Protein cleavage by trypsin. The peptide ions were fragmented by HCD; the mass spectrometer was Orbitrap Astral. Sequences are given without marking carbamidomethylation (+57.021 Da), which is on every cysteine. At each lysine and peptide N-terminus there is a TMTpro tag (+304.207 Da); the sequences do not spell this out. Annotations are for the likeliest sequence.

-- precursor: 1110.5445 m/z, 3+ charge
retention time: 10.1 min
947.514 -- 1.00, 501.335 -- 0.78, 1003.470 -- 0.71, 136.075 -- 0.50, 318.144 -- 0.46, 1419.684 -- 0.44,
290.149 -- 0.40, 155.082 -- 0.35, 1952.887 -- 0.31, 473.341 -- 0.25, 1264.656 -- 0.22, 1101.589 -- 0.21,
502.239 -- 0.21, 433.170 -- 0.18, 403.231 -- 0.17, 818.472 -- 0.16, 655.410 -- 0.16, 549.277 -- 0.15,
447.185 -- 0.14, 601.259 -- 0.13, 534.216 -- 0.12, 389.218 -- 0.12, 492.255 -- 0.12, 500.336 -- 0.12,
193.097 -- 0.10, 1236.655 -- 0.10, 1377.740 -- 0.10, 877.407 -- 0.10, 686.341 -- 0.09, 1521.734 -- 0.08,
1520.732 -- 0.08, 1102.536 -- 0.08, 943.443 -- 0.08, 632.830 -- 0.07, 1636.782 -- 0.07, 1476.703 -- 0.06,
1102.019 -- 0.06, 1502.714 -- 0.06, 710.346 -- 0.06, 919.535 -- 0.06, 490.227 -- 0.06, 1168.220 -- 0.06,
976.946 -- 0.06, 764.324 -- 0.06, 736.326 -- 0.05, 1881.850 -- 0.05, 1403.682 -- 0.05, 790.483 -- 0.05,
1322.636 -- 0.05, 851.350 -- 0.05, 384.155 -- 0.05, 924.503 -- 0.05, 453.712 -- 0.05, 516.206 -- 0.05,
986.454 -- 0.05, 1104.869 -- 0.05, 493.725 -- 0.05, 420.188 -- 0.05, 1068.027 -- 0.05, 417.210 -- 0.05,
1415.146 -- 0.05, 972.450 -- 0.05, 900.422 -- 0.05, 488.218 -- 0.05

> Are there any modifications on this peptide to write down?
Nope.

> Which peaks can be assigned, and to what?
492.26	y_4
549.28	y_5 +G
686.34	y_6 +H
453.71	y_8^2 +GY
1003.47	y_9 +P
502.24	y_9^2
1102.54	y_10 +V
1322.64	y_12 +GY
1419.68	y_13 +P
710.35	y_13^2
1520.73	y_14 +T
1952.89	y_18
976.95	y_18^2
1415.15	y_26^2
501.34	b_2 +PV
655.41	b_4 +PG
818.47	b_5 +Y
947.51	b_6 +E
1101.59	b_8 +PG
1264.66	b_9 +Y
1377.74	b_10 +I
986.45	y_9-NH3
493.73	y_9-NH3^2
1502.71	y_14-H2O
473.34	a_2
790.48	a_5
1236.66	a_9
1104.87	precursor-NH3^3
155.08	internal PG
318.14	internal PGY
417.21	internal VPGY
433.17	internal PGYD
447.19	internal PGYE
534.22	internal PGYDT
601.26	internal PGYEPG
136.08	imm(Y)
1521.73	y_14+i

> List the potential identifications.
PVPGYEPGYIPGYDTPGYVPGYHGPGYR
Confidence: high, 99%

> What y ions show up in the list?
y4, y5, y6, y8, y9, y10, y12, y13, y14, y18 and y26.